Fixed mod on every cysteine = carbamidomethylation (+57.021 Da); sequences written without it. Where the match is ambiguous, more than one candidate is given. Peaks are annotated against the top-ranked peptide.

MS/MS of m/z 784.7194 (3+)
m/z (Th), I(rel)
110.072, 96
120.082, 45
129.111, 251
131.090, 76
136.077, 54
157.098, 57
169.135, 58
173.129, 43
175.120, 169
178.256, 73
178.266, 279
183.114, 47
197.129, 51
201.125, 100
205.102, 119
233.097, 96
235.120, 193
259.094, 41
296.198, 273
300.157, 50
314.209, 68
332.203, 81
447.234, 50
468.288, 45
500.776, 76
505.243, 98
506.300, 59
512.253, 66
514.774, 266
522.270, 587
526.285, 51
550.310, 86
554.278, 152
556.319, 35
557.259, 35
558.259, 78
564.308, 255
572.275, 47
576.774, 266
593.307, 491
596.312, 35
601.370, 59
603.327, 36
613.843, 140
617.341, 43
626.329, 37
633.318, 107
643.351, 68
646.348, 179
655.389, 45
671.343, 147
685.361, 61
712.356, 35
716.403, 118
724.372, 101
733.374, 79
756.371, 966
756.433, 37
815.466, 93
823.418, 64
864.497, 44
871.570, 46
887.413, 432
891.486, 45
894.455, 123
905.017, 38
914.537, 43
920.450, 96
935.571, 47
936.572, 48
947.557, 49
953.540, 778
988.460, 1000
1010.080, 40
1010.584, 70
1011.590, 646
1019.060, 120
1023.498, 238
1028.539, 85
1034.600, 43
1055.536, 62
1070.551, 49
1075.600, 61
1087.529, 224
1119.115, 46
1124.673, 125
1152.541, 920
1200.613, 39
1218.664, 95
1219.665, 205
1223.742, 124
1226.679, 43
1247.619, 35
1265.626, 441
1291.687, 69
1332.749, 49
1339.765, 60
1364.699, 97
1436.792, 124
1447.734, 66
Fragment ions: {"y1": 175.120, "y4": 522.270, "y5": 593.307, "y6": 756.371, "y7": 887.413, "y8": 988.460, "y9": 1087.529, "y10": 1200.613, "b2": 233.097, "b5": 554.278, "b8": 823.418, "b9": 894.455, "b10": 1023.498, "b10(2+)": 512.253, "b11": 1152.541, "b11(2+)": 576.774, "b12": 1265.626, "b12(2+)": 633.318, "b13": 1364.699, "b14(2+)": 733.374, "y4-NH3": 505.243, "b12-H2O": 1247.619, "b14-H2O": 1447.734, "b14-H2O(2+)": 724.372, "a2": 205.102, "a5": 526.285, "internal VT-CO": 173.129, "internal VT-H2O": 183.114, "internal VT": 201.125, "internal HP": 235.120, "internal EE": 259.094, "internal LVT-H2O": 296.198, "internal LVT": 314.209, "imm H": 110.072, "imm Y": 136.077}
Putative peptide: TMALHPTAAEELVTMYAPSYR (99%)
PTMs: none
Chemical formula: C104H162N26O32S2
Monoisotopic mass: 2351.1290 Da
Matched intensity: 55%
Bonds covered: 13 of 20
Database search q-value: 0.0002
Protein: Glutathione reductase (gor, Q2K7M9)
Residues: 434-454
Observed mass: 2351.136 Da
Order not fixed by the main ion series: T1-M2, A3-H5, P6-A8, P18-Y20

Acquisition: Sample organism: Rhizobium etli CFN 42. The peptides come from proteins digested with trypsin. Fragmentation: HCD; instrument: LTQ.